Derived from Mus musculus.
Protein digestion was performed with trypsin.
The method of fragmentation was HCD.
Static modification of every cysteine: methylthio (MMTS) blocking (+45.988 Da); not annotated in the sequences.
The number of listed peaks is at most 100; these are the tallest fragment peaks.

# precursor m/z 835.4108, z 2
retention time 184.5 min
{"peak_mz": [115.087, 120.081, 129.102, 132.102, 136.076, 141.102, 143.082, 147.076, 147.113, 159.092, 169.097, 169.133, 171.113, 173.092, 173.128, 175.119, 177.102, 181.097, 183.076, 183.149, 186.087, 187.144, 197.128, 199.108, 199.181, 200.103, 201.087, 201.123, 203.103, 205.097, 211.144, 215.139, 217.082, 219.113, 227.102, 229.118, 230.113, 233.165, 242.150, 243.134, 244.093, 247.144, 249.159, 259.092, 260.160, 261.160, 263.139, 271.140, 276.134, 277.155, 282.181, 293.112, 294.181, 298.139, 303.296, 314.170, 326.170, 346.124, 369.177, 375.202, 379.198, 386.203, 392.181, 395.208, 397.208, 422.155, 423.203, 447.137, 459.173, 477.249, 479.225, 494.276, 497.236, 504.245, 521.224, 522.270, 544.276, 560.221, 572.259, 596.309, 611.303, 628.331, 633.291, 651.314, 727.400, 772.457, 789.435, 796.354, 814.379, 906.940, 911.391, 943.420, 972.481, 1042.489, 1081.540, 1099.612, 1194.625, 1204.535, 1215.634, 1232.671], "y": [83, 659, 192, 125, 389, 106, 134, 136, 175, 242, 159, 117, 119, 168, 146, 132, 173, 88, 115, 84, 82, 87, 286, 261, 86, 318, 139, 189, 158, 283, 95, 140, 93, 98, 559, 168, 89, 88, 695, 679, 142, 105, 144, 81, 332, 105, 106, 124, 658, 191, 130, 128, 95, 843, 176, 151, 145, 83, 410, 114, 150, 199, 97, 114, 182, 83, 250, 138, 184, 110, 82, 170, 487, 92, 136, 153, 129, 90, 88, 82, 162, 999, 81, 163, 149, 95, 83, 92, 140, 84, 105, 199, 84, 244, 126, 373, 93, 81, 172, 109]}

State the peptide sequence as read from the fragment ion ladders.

From precursor m/z 835.4108 and charge 2+, the neutral mass comes to 1668.807 Da.

Start at 19.018 (water plus a proton) and follow the y series from the C-terminus:
y1 132.102: +113.084 = L/I
y2 260.160: +128.058 = Q
y 628.331: +368.171 = a gap that this step does not resolve
y 727.400: +99.069 = V
Beyond the last y ion, up to the whole peptide (MH+): 942.41 = a gap that this step does not resolve

b series | from N-terminus | start H+ (1.007):
b2 205.097: +204.090 = a gap, perhaps F + G
b3 276.134: +71.037 = A
b4 423.203: +147.069 = F
b5 522.270: +99.067 = V
b6 651.314: +129.044 = E
b7 814.379: +163.065 = Y
b8 943.420: +129.041 = E
b9 1042.489: +99.069 = V

Putting the steps together: (204.090 Da)AFVEYEV(368.171 Da)QL. This is not a full sequence. L = Leu or Ile.

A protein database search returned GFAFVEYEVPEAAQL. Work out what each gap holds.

204.090: GF, 204.090 by calculation
368.171: PEAA, 368.170 by calculation
Whole peptide: calculated 1668.804 Da, measured 1668.807.

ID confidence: 99%
Ions assigned: imm. F (120.081), y1 (132.102), imm. Y (136.076), a2 (177.102), b2 (205.097), y2-H2O (242.150), y2-NH3 (243.134), y2 (260.160), internal AAQ (271.140), b3 (276.134), internal PEA (298.139), y3-NH3 (314.170), internal EVP (326.170), internal PEAA (369.177), internal VEY (392.181), a4 (395.208), internal VPEA (397.208), internal EYE (422.155), b4 (423.203), a5 (494.276), internal PEAAQ (497.236), internal VEYE (521.224), b5 (522.270), y6-NH3 (611.303), y6 (628.331), b6 (651.314), y7 (727.400), b7 (814.379), b8 (943.420), b9 (1042.489)